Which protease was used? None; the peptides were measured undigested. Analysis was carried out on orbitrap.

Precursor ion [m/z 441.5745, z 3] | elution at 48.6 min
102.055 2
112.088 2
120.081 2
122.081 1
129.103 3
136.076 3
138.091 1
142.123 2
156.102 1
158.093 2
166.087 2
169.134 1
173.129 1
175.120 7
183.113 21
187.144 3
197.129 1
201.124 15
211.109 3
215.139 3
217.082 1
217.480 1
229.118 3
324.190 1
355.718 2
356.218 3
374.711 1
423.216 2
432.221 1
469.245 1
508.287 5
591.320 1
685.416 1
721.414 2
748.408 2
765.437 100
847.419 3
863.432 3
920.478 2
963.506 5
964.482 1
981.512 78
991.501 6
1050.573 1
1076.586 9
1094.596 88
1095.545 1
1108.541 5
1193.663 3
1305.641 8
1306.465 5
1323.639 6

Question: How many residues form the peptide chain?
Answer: It has 11 residues.

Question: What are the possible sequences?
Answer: EVLTDTRGLYR
Confidence: 99%

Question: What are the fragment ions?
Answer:
- 102.055: a1
- 112.088: immonium R-17
- 136.076: immonium Y
- 158.093: y1-17
- 175.120: y1
- 187.144: int LT-28
- 197.129: int LT-18
- 201.124: a2
- 211.109: b2-18
- 215.139: int LT
- 217.082: int TD
- 229.118: b2
- 324.190: b3-18
- 374.711: y6-17(2+)
- 432.221: y7-17(2+)
- 508.287: y4
- 748.408: y6-17
- 765.437: y6
- 863.432: y7-17
- 963.506: y8-18
- 964.482: y8-17
- 981.512: y8
- 1076.586: y9-18
- 1094.596: y9
- 1193.663: y10

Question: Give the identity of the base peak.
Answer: m/z 765.437 represents y6, namely the last 6 residues (TRGLYR), charge 1+.